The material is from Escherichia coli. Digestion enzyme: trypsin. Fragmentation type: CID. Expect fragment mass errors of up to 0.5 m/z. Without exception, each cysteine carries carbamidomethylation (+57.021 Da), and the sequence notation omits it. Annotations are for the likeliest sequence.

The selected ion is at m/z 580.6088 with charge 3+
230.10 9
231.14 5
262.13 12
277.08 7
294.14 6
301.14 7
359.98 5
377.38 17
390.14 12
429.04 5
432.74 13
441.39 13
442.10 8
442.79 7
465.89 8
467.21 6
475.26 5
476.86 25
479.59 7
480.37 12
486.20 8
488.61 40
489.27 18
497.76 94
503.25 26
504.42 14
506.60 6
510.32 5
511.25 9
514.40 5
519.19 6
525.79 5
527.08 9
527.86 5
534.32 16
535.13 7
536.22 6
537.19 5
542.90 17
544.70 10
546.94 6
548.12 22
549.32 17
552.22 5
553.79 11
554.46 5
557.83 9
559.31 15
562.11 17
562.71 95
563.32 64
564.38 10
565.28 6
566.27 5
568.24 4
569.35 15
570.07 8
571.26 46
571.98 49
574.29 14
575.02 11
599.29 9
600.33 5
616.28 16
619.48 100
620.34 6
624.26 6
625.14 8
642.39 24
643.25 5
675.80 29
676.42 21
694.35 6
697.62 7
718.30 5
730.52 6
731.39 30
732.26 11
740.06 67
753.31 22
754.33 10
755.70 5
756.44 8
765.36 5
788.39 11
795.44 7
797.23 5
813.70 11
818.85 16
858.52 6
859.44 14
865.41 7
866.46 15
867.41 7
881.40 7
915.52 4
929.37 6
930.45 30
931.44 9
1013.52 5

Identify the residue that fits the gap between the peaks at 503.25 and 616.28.
The step is 113.03; leucine or isoleucine (L/I) has residue mass 113.08 and matches it.

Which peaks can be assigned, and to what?
262.13 b2, 377.38 y7^2, 390.14 b3, 441.39 y8^2, 476.86 y9^2, 503.25 b4, 519.19 y5, 534.32 y10^2, 542.90 b10^2 or y15^3, 562.71 y11^2, 599.29 b5-NH3, 616.28 b5, 619.48 y12^2, 675.80 y13^2, 740.06 y14^2, 753.31 y7, 754.33 y7 M+1, 788.39 b7, 813.70 y15^2, 859.44 b8, 881.40 y8

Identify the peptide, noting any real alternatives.
NM(ox)QLLGDAQPHTGGER [near certain]